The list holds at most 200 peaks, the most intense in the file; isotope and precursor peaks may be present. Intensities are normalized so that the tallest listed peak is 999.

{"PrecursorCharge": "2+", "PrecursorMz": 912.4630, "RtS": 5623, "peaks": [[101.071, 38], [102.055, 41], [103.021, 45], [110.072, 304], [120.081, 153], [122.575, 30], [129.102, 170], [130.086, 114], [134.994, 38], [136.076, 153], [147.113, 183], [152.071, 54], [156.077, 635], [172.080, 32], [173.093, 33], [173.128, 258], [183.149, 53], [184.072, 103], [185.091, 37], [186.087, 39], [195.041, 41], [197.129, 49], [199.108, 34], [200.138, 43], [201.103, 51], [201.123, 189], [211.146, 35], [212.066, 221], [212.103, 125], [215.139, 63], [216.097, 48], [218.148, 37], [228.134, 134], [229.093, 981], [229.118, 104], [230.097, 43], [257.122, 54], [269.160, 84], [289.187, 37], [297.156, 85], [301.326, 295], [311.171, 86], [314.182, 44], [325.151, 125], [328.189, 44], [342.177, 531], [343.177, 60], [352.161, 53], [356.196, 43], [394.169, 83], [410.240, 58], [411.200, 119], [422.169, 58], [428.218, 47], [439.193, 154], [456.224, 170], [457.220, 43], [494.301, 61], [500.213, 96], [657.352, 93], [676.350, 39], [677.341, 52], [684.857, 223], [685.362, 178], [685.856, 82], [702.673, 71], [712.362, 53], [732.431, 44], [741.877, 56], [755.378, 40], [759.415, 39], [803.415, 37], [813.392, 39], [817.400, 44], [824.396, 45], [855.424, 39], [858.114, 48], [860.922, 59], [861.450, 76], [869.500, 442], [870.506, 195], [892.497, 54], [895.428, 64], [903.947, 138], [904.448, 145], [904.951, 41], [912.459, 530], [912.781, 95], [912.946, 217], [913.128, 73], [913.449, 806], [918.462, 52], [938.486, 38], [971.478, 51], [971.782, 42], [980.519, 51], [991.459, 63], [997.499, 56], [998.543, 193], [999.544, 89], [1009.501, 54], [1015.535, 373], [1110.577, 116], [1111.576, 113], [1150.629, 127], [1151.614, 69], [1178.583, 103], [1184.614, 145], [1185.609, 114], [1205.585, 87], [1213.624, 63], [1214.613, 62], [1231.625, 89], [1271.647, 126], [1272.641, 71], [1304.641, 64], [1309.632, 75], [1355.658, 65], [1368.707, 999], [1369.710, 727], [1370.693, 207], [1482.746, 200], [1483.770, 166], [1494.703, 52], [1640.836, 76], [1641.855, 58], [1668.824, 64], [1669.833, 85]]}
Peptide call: NNLNPSWEPFRLSLH, firm, 99%
Calculated monoisotopic mass: 1822.9115 Da
Error: -0.0 ppm
Share of listed intensity explained: 56%
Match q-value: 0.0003
Assignments: 156.077 [y1], 269.160 [y2], 356.196 [y3], 869.500 [y7], 998.543 [y8], 1184.614 [y9], 1271.647 [y10], 1368.707 [y11], 684.857 [y11²⁺], 1482.746 [y12], 741.877 [y12²⁺], 229.093 [b2], 342.177 [b3], 456.224 [b4], 1355.658 [b11], 676.350 [y11-NH3²⁺], 212.066 [b2-NH3], 325.151 [b3-NH3], 439.193 [b4-NH3], 314.182 [a3], 903.947 [prec-NH3²⁺], 912.459 [prec²⁺], 173.128 [LS-CO internal], 185.091 [PS internal], 200.138 [NL-CO internal], 201.123 [LS internal], 212.103 [NP internal], 228.134 [NL internal], 500.213 [PSWE internal], 102.055 [immonium E], 110.072 [immonium H], 120.081 [immonium F], 230.097 [b2 iso1], 343.177 [b3 iso1], 685.362 [y11²⁺ iso1], 870.506 [y7 iso1], 904.448 [prec-NH3²⁺ iso1], 904.951 [prec-NH3²⁺ iso2], 999.544 [y8 iso1], 1185.609 [y9 iso1], 1272.641 [y10 iso1], 1369.710 [y11 iso1]

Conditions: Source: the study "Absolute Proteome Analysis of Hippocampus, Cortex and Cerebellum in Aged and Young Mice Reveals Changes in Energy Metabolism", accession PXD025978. Organism: Mus musculus. Label-free total protein approach proteomics comparing young (1 month) and aged (22 month) mouse brains. Hippocampus, frontal cortex and cerebellum from five animals per age group were analysed to assess age-related changes in energy metabolism and neurotransmission proteins. Experimental condition: strain: C57BL/10J; extract: SDS lysate, MED FASP LysC and trypsin digest. Protein cleavage by trypsin. Recorded with HCD fragmentation (instrument: Q Exactive HF).